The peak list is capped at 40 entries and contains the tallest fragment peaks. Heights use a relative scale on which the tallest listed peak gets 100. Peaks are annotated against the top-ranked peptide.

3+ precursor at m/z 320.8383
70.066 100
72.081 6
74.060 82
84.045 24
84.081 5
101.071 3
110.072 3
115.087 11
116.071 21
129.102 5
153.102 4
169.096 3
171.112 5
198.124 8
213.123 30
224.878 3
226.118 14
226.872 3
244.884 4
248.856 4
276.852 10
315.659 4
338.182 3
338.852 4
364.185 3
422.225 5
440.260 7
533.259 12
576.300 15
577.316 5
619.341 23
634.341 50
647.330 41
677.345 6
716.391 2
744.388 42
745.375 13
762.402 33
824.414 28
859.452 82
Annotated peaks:
y1: 116.071
y2: 213.123
y4: 440.260
y5: 577.316
y6: 634.341
y7: 762.402
y8: 859.452
b6: 677.345
y7-NH3: 745.375
a1: 74.060
a2: 171.112
int. AP: 169.096
int. PQ-CO: 198.124
int. PQ: 226.118
int. GHRA: 422.225
int. PQGHR: 576.300
imm P: 70.066
imm Q-NH3: 84.045
imm Q: 101.071
imm H: 110.072
Match: TPQGHRAPP (secure)
Formula: C41H65N15O12; Theoretical neutral mass: 959.4937 Da; Mass error: -0.7 ppm; Matched intensity: 70%; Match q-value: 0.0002; Organism: Homo sapiens

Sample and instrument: Sample from Homo sapiens. Conditions of this sample: extract: MHC class I immunoprecipitated peptides. There was no protease digestion in this experiment. Data were collected on orbitrap.